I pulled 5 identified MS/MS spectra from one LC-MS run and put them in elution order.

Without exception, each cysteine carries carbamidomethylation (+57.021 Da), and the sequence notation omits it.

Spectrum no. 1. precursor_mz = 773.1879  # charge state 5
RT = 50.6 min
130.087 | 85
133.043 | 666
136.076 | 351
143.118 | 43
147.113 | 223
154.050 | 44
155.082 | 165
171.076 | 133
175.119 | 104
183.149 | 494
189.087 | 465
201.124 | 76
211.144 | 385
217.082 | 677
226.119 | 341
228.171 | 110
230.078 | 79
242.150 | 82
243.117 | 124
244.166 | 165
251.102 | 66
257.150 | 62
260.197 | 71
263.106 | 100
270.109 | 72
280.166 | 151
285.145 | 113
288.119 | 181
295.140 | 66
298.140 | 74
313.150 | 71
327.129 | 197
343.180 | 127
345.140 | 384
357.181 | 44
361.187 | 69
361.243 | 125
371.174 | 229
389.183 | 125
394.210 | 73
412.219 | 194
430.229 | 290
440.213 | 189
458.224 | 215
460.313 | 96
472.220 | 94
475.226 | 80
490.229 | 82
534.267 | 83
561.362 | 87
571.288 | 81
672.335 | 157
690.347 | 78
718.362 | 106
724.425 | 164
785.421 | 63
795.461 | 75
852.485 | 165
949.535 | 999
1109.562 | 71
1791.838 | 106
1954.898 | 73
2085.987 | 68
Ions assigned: 147.113 y1, 260.197 y2, 361.243 y3, 460.313 y4, 561.362 y5, 724.425 y6, 795.461 y7, 852.485 y8, 949.535 y9, 1109.562 y10, 217.082 b2, 288.119 b3, 345.140 b4, 458.224 b5, 130.087 y1-17, 270.109 b3-18, 327.129 b4-18, 440.213 b5-18, 189.087 a2, 430.229 a5, 155.082 internal-PG, 183.149 internal-LP-28, 201.124 internal-TV, 211.144 internal-LP, 226.119 internal-PGA, 230.078 internal-GDG, 242.150 internal-IQ, 298.140 internal-PAE, 371.174 internal-PLC, 389.183 internal-PGAY, 490.229 internal-PGAYT, 534.267 internal-PAEVH, 133.043 immonium C(cam), 136.076 immonium Y
Best hit: SEAGLPAEVHIQDHGDGTHTITYIPLCPGAYTVTIK, 90%
Molecular formula: C171H265N45O55S

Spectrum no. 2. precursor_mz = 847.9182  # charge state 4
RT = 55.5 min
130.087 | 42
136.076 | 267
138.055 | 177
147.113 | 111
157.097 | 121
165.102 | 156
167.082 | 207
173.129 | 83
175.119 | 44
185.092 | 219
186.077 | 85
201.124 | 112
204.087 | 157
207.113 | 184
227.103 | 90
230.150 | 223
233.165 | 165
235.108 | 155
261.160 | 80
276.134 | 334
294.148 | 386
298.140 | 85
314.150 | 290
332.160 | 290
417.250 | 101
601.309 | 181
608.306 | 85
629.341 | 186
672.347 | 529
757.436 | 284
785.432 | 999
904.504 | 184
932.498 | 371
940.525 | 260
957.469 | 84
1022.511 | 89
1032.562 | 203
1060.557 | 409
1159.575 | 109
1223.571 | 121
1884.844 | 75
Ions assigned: 147.113 y1, 294.148 y2, 608.306 y5, 957.469 y8, 1223.571 y10, 1884.844 y17, 601.309 b5, 672.347 b6, 785.432 b7, 932.498 b8, 1060.557 b9, 130.087 y1-17, 230.150 y2-64, 1022.511 y9-64, 1159.575 y10-64, 757.436 a7, 904.504 a8, 1032.562 a9, 157.097 internal-PS-28, 167.082 internal-PS-18, 173.129 internal-SI-28, 185.092 internal-PS, 201.124 internal-SI, 207.113 internal-SF-28, 227.103 internal-PE, 233.165 internal-LF-28, 235.108 internal-SF, 261.160 internal-LF, 276.134 internal-FQ, 298.140 internal-APE, 314.150 internal-PSF-18, 332.160 internal-PSF
Best hit: FRAPEALFQPSFLGMESSGIHETTFNSIM(ox)K, 90%
Molecular formula: C152H230N38O46S2

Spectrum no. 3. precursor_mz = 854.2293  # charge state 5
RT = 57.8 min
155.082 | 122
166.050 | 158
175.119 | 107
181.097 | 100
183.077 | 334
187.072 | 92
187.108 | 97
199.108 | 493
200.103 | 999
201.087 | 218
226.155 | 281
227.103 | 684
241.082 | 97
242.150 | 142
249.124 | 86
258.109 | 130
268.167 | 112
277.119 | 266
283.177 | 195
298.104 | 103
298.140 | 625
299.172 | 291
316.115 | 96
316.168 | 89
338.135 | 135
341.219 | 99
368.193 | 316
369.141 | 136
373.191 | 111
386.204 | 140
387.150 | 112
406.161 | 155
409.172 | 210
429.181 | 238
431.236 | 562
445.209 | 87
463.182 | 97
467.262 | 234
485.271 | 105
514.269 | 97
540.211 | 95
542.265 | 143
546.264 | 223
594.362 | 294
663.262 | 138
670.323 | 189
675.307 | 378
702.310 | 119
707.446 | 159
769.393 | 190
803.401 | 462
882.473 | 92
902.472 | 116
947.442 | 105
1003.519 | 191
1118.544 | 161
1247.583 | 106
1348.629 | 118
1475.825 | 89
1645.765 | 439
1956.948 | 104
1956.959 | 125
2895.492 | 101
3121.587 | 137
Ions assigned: 175.119 y1, 431.236 y4, 546.264 y5, 675.307 y6, 803.401 y7, 902.472 y8, 1003.519 y9, 1118.544 y10, 1247.583 y11, 1348.629 y12, 1645.765 y15, 1956.948 y18, 200.103 b2, 299.172 b3, 386.204 b4, 485.271 b5, 947.442 b9, 183.077 b2-17, 368.193 b4-18, 467.262 b5-18, 155.082 internal-GP, 181.097 internal-PT-18, 187.072 internal-EG, 187.108 internal-VS, 199.108 internal-PT, 201.087 internal-AE, 226.155 internal-PK, 227.103 internal-EP, 242.150 internal-LQ, 249.124 internal-FE-28, 258.109 internal-EGA, 268.167 internal-LGP, 277.119 internal-FE, 283.177 internal-GPK, 298.104 internal-EEG-18, 298.140 internal-AEP, 316.115 internal-EEG, 316.168 internal-AML, 341.219 internal-LQV, 373.191 internal-MLQ, 387.150 internal-EEGA, 406.161 internal-FEE, 429.181 internal-PEAM, 445.209 internal-EAML, 463.182 internal-FEEG, 542.265 internal-PEAML, 670.323 internal-PEAMLQ
Best hit: AQVSVFEEGAEPEAMLQVLGPKPTLPEATEDTVKEDAANR, 90%
Molecular formula: C184H296N48O66S

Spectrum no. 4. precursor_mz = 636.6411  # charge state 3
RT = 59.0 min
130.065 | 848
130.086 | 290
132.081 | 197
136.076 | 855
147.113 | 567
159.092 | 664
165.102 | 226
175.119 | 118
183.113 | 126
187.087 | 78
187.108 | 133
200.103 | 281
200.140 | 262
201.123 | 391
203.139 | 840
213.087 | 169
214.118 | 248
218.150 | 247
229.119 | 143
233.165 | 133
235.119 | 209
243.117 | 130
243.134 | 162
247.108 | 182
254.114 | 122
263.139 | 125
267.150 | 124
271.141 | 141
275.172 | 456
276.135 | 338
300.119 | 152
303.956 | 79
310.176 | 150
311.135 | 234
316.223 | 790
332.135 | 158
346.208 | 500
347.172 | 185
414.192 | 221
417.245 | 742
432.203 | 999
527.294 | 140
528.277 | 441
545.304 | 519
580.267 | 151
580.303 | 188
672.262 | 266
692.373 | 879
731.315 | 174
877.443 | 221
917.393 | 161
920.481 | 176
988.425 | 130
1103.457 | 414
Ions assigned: 147.113 y1, 218.150 y2, 275.172 y3, 346.208 y4, 417.245 y5, 545.304 y6, 692.373 y7, 920.481 y9, 432.203 b3, 731.315 b6, 917.393 b7, 988.425 b8, 1103.457 b9, 130.086 y1-17, 200.140 y2-18, 201.123 y2-17, 528.277 y6-17, 580.303 y11-18^2+, 414.192 b3-18, 267.150 a2, 200.103 internal-QA, 213.087 internal-PD, 229.119 internal-DL, 235.119 internal-HP, 271.141 internal-QAA, 276.135 internal-FQ, 300.119 internal-PDS, 347.172 internal-FQA, 672.262 internal-PDSWAD, 159.092 immonium W
Best hit: FFHPDSWADLFQAAGAK, 99%
Molecular formula: C91H122N22O24

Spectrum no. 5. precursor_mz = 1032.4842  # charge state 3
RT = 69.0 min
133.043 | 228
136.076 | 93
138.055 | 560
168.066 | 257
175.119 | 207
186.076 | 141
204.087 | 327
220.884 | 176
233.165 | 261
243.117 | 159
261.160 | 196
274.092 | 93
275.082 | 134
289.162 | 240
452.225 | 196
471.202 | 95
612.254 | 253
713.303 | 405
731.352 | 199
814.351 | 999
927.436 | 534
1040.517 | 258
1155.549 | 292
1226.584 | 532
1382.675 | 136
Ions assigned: 175.119 y1, 289.162 y3, 452.225 y4, 612.254 y5, 713.303 y6, 814.351 y7, 927.436 y8, 1040.517 y9, 1155.549 y10, 1226.584 y11, 1382.675 y13, 261.160 b2, 731.352 b7, 233.165 a2, 275.082 internal-CGG, 133.043 immonium C(cam), 136.076 immonium Y
Best hit: LFCGGPVSSATFLESCGVADLITTCYGGR, 90%
Molecular formula: C133H207N35O44S3

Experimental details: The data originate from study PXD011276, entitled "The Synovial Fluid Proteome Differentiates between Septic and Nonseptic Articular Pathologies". The sample was obtained from Equus caballus. Conditions of this sample: material: synovial fluid; health: healthy; collection: post mortem, abattoir; extract: ProteoMiner low-abundance protein enrichment, on-bead tryptic digest. Proteins were proteolysed with trypsin. The mass spectrometer was Q Exactive.